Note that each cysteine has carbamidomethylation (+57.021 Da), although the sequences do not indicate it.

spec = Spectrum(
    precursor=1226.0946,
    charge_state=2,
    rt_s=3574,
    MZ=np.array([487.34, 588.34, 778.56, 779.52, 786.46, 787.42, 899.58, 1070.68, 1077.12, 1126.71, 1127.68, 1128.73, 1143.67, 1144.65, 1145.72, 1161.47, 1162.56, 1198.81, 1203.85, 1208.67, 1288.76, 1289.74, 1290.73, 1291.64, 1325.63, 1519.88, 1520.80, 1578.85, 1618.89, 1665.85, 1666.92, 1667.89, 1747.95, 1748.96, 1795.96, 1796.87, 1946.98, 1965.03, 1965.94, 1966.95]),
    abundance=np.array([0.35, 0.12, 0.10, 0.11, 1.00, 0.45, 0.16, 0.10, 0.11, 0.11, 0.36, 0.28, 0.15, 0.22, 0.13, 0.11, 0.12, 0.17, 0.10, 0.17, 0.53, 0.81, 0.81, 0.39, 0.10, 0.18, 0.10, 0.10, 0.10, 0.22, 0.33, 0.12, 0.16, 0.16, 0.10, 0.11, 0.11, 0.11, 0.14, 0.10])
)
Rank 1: AEVANATGCSSIYGGNLPTTPWGK (prob. 0.90)
Cleavages seen: 7 of 23
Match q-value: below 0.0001
Residues the ladder does not order: A1-I12, G15-N16, P18-T19, P21-K24
Annotated peaks:
- 487.34: y4+
- 588.34: y5+ +T
- 786.46: y7+ +PT
- 899.58: y8+ +L
- 1070.68: y10+ +GN
- 1127.68: y11+ +G
- 1290.73: y12+ +Y
- 1161.47: b12+
- 1665.85: b17+
- 1965.03: b20+ +PTT
- 1143.67: b12-H2O+
- 1144.65: b12-NH3+
- 1946.98: b20-H2O+
- 787.42: y7+ isotope
- 1128.73: y11+ isotope
- 1145.72: b12-NH3+ isotope
- 1291.64: y12+ isotope
- 1965.94: b20+ isotope

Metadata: The biological source of the sample is Cutibacterium granulosum DSM 20700. Enzymatic digestion was performed using trypsin. Note that the data were acquired on Orbitrap Fusion Lumos with CID fragmentation. MS2 resolution: low (0.5 m/z tolerance).